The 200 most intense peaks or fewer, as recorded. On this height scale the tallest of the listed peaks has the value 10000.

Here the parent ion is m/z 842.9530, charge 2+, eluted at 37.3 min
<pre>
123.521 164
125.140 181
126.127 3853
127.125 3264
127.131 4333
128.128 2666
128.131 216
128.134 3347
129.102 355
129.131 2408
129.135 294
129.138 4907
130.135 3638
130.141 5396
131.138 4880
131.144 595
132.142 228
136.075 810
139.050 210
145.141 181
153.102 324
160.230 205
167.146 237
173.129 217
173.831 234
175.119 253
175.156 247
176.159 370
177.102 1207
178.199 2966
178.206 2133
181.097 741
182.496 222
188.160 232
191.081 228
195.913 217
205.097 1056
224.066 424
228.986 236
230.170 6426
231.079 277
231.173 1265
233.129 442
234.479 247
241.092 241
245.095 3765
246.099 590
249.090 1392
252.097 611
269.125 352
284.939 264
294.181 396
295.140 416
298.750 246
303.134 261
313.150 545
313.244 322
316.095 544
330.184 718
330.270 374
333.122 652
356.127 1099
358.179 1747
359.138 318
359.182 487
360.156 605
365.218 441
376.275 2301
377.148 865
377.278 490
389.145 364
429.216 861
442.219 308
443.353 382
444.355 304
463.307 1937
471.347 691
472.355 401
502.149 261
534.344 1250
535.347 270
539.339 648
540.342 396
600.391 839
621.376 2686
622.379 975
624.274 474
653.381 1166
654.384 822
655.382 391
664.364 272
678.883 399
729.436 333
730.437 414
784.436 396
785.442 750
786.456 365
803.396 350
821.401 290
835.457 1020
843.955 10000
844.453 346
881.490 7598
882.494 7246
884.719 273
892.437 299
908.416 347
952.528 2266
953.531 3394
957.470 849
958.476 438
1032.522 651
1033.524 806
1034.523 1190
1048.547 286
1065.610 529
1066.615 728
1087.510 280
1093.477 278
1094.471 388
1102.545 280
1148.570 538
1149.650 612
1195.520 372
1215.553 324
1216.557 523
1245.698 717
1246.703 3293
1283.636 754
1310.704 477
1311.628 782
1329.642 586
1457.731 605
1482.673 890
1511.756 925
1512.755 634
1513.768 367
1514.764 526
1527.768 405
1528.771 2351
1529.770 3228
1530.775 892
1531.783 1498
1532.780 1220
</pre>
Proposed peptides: {"K[+229.1629]LEEGMDNYK[+229.1629]": "likely", "[+229.1629]-KLEEGMDNYK[+229.1629]": "unlikely"}
Protein match: Glutathione S-transferase omega-1 (Gsto1, O09131)
Position in protein: 152-161
Taxon: Mus musculus
Fragment annotation (best match): 230.170 cleaved tag, 130.141 reporter ion, 129.138 reporter ion, 131.138 reporter ion, 127.131 reporter ion, 126.127 reporter ion, 130.135 reporter ion, 128.134 reporter ion, 127.125 reporter ion, 128.128 reporter ion, 129.131 reporter ion, 376.275 y1, 231.173 cleaved tag iso1, 653.381 y3, 600.391 b3, 654.384 y3 iso1, 136.075 immonium Y, 1033.524 b7 iso1, 471.347 b2, 1032.522 b7, 539.339 y2, 131.144 reporter ion, 377.278 y1 iso1, 472.355 b2 iso1, 540.342 y2 iso1, 655.382 y3 iso2, 443.353 a2, 330.270 a1, 786.456 b5, 729.436 b4, 129.135 reporter ion, 132.142 reporter ion iso1, 128.131 reporter ion

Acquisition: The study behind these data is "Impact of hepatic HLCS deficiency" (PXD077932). The sample originates from Mus musculus. Study of how liver-specific loss of the biotin ligase Hlcs, which removes all biotin-dependent carboxylation, changes the liver proteome. Livers of 24 h fasted Hlcs floxed mice injected with eGFP (control) or iCre virus were pooled in one TMT 10-plex set and fractionated into 24 fractions. The sample: run type: fraction series; material: liver; genotype: Hlcs floxed; time: 24 h fasted; tmt mix: eGFP-injected control and iCre-injected Hlcs liver knockout; fraction: 16. For digestion, trypsin was used. Fragmentation by HCD; spectra measured on Orbitrap Fusion Lumos.